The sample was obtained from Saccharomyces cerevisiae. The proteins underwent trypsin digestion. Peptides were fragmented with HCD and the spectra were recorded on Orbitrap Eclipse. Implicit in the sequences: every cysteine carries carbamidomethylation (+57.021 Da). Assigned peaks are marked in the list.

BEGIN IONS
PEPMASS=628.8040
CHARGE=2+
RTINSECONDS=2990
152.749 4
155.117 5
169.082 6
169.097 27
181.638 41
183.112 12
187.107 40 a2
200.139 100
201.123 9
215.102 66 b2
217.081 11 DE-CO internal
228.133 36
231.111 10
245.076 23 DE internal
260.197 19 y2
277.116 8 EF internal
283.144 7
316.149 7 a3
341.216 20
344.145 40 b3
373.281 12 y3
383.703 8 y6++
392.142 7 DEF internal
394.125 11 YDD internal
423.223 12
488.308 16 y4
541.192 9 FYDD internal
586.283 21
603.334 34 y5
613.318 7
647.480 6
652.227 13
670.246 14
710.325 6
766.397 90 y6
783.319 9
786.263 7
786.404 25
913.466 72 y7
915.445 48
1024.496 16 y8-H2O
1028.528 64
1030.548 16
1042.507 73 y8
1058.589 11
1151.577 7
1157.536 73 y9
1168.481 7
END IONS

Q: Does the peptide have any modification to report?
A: No reportable modification.

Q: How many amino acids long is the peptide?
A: Residue count: 10.

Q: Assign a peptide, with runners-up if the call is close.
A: VDEFYDDILK, near certain

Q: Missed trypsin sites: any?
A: No missed cleavages.

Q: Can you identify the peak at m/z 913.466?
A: That peak, m/z 913.466, is y7: the last 7 residues (FYDDILK), charge 1+.

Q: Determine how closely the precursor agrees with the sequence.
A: The calculated m/z comes out at 628.8059, for an error of -3.0 ppm.